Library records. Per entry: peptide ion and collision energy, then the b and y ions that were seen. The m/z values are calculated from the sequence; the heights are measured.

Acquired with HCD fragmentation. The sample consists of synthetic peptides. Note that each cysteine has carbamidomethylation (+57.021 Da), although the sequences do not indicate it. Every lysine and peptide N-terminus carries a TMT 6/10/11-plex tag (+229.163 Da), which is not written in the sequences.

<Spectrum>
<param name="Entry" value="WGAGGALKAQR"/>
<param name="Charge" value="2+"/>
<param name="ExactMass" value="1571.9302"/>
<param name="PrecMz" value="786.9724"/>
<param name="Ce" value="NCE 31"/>
<mz>175.119 374.215 416.250 473.271 544.308 579.351 601.330 635.887 658.351 699.917 731.473 842.472 844.557 972.615 1029.637 1100.674 1157.695 1199.730 1398.826</mz>
<intensity>47 11 58 21 26 11 11 5 5 16 11 5 11 11 37 16 100 5 32</intensity>
<assignment>"y1" "y3" "b1" "b2" "b3" "y10++" "b4" "b9++" "b5" "b10++" "y4" "b7" "y5" "y7" "y8" "y9" "y10" "b8" "b10"</assignment>
</Spectrum>

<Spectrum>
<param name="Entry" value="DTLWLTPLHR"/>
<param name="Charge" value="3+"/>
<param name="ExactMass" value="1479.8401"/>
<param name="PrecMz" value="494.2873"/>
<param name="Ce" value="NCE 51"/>
<mz>175.119 261.661 312.178 345.197 425.262 446.245 522.315 559.329 623.362 736.446 745.408</mz>
<intensity>45 2 16 65 14 100 25 49 5 2 6</intensity>
<assignment>"y1" "y4++" "y2" "b1" "y3" "b2" "y4" "b3" "y5" "y6" "b4"</assignment>
</Spectrum>

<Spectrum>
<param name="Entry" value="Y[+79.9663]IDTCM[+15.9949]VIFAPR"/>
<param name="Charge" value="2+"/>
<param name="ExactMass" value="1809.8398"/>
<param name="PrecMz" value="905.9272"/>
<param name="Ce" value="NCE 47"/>
<mz>175.119 272.172 343.209 473.200 490.277 586.284 603.361 701.311 702.430 802.359 962.389</mz>
<intensity>67 73 26 100 28 26 12 90 14 28 23</intensity>
<assignment>"y1" "y2" "y3" "b1" "y4" "b2" "y5" "b3" "y6" "b4" "b5"</assignment>
</Spectrum>

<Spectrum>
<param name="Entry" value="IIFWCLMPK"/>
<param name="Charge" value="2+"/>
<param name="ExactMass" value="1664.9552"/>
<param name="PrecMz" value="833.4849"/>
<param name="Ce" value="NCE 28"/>
<mz>343.254 376.276 456.338 473.328 603.407 604.369 717.453 789.486 877.484 949.517 1062.601 1063.563 1193.641 1210.631 1323.715</mz>
<intensity>40 5 39 100 31 18 11 16 22 13 16 23 24 16 10</intensity>
<assignment>"b1" "y1" "b2" "y2" "b3" "y3" "y4" "b4" "y5" "b5" "b6" "y6" "b7" "y7" "y8"</assignment>
</Spectrum>

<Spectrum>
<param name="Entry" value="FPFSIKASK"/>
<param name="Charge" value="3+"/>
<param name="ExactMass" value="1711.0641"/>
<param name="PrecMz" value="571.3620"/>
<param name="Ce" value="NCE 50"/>
<mz>376.276 377.239 446.305 463.308 474.291 502.847 534.345 546.363 589.871 619.897 621.360 668.424 708.392 821.476 891.603 1004.687 1091.719 1178.734</mz>
<intensity>38 100 7 50 12 3 69 6 1 3 15 4 22 5 5 2 3 8</intensity>
<assignment>"y1" "b1" "y4++" "y2" "b2" "y5++" "y3" "y6++" "b6++" "y7++" "b3" "y8++" "b4" "b5" "y4" "y5" "y6" "b6"</assignment>
</Spectrum>

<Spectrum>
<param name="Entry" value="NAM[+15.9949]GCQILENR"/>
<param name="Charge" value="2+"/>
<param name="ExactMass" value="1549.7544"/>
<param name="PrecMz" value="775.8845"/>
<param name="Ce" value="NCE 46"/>
<mz>175.119 289.162 344.213 415.250 531.289 562.286 604.282 619.307 644.373 772.431 779.338 907.396 932.462 989.483</mz>
<intensity>87 100 99 59 15 10 1 10 12 15 6 6 5 32</intensity>
<assignment>"y1" "y2" "b1" "b2" "y4" "b3" "y10++" "b4" "y5" "y6" "b5" "b6" "y7" "y8"</assignment>
</Spectrum>

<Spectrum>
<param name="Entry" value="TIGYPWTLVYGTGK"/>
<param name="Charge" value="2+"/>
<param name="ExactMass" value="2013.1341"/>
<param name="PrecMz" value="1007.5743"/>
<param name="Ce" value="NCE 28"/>
<mz>331.218 376.276 433.297 444.302 501.323 534.345 591.366 664.387 675.885 754.430 761.440 853.498 947.519 966.582 1048.567 1067.630 1161.651 1253.709 1260.719 1350.762 1423.782 1513.825 1570.847 1581.851 1683.931</mz>
<intensity>20 7 13 33 21 8 27 100 6 35 4 19 11 10 11 11 11 3 16 69 7 4 12 3 4</intensity>
<assignment>"b1" "y1" "y2" "b2" "b3" "y3" "y4" "b4" "y10++" "y5" "b5" "y6" "b6" "y7" "b7" "y8" "b8" "y9" "b9" "y10" "b10" "y11" "y12" "b12" "y13"</assignment>
</Spectrum>

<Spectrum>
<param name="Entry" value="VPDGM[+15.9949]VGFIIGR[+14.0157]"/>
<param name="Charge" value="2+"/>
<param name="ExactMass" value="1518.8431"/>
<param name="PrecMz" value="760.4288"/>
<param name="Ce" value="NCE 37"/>
<mz>189.135 246.156 329.239 359.240 426.291 472.324 541.318 596.313 598.340 619.393 676.414 745.375 775.482 844.444 901.465 979.539 1048.533 1191.619</mz>
<intensity>16 4 100 2 1 3 25 3 3 2 9 3 6 1 2 3 1 6</intensity>
<assignment>"y1" "y2" "b1" "y3" "b2" "y4" "b3" "y11++" "b4" "y5" "y6" "b5" "y7" "b6" "b7" "y9" "b8" "y11"</assignment>
</Spectrum>

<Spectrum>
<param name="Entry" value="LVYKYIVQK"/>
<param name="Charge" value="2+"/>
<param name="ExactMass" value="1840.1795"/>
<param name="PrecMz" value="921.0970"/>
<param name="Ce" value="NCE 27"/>
<mz>343.254 376.276 442.323 504.334 603.403 605.386 700.439 716.487 733.463 749.974 879.550 962.644 1125.707 1236.808 1238.791 1337.860 1399.871</mz>
<intensity>100 100 100 100 100 33 67 33 33 67 67 67 33 33 67 67 33</intensity>
<assignment>"b1" "y1" "b2" "y2" "y3" "b3" "y7++" "y4" "b8++" "y8++" "y5" "b4" "b5" "y6" "b6" "b7" "y7"</assignment>
</Spectrum>

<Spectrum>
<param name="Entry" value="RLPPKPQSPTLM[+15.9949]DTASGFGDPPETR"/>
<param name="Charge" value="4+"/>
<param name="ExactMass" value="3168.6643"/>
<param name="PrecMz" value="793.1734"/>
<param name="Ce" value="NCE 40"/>
<mz>175.119 251.635 276.167 300.161 386.271 405.209 454.959 487.310 499.355 502.262 520.992 525.863 558.687 599.315 607.699 638.419 646.041 679.724 681.935 703.403 751.421 771.363 780.985 837.527 911.045 918.432 968.558 975.453 1050.719 1062.485 1133.522</mz>
<intensity>6 1 13 5 5 2 1 1 3 8 6 7 5 100 2 4 10 2 5 1 1 2 10 6 1 1 3 3 2 4 2</intensity>
<assignment>"y1" "y4++" "y2" "y5++" "b1" "y3" "b8+++" "b9+++" "b2" "y4" "b10+++" "b5++" "b11+++" "y5" "b12+++" "b7++" "b13+++" "b14+++" "b8++" "b15+++" "b17+++" "y7" "b10++" "b11++" "b12++" "y8" "b13++" "y9" "b5" "y10" "y11"</assignment>
</Spectrum>

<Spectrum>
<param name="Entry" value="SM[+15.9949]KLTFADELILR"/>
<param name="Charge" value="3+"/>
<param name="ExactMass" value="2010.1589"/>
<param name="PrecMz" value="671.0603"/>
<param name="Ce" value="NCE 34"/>
<mz>175.119 288.203 317.202 401.287 411.251 467.793 514.371 518.317 591.852 627.370 643.414 684.883 749.405 758.441 805.947 829.478 862.489 919.031 976.546 1077.594 1190.678</mz>
<intensity>100 10 16 8 7 8 36 11 8 7 98 36 59 15 31 23 10 5 48 31 21</intensity>
<assignment>"y1" "y2" "b1" "y3" "b3++" "b4++" "y4" "b5++" "b6++" "b7++" "y5" "b8++" "b9++" "y6" "b10++" "y7" "b11++" "b12++" "y8" "y9" "y10"</assignment>
</Spectrum>

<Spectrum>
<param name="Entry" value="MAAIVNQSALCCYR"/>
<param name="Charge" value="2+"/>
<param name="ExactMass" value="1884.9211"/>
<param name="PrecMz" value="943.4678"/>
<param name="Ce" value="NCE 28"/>
<mz>175.119 338.182 361.211 432.248 498.213 503.285 616.369 658.244 715.437 771.328 829.480 842.365 929.397 957.539 1044.571 1057.455 1115.608 1171.498 1228.692 1270.567 1383.651 1454.688 1525.725</mz>
<intensity>23 8 78 59 10 100 90 15 49 6 17 13 23 17 9 12 9 34 9 31 13 13 12</intensity>
<assignment>"y1" "y2" "b1" "b2" "y3" "b3" "b4" "y4" "b5" "y5" "b6" "y6" "y7" "b7" "b8" "y8" "b9" "y9" "b10" "y10" "y11" "y12" "y13"</assignment>
</Spectrum>

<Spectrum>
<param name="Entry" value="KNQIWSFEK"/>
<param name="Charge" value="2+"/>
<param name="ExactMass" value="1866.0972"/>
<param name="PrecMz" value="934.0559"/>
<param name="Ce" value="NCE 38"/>
<mz>376.276 471.810 505.318 564.850 587.428 608.366 652.387 681.900 701.471 739.419 746.422 829.530 925.498 942.614 1038.582 1128.693 1166.641 1215.725 1280.684 1362.793 1491.836</mz>
<intensity>100 10 37 8 56 10 29 3 36 46 6 76 61 53 16 26 7 16 17 7 12</intensity>
<assignment>"y1" "b4++" "y2" "b5++" "b1" "b6++" "y3" "b7++" "b2" "y4" "b8++" "b3" "y5" "b4" "y6" "b5" "y7" "b6" "y8" "b7" "b8"</assignment>
</Spectrum>

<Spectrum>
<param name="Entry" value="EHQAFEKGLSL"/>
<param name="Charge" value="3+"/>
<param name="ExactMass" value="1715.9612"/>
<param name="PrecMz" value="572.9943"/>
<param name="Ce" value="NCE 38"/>
<mz>110.071 132.102 219.134 248.639 312.669 348.187 359.213 421.722 486.243 496.272 624.330 664.872 679.885 693.383 695.367 746.497 749.925 842.436 875.540 971.478 1022.608 1093.646</mz>
<intensity>5 4 10 10 100 61 21 6 5 67 10 5 1 9 8 7 2 2 8 1 7 3</intensity>
<assignment>"H immonium" "y1" "y2" "b2++" "b3++" "b4++" "b1" "b5++" "b6++" "b2" "b3" "b7++" "y10++" "b8++" "b4" "y5" "b9++" "b5" "y6" "b6" "y7" "y8"</assignment>
</Spectrum>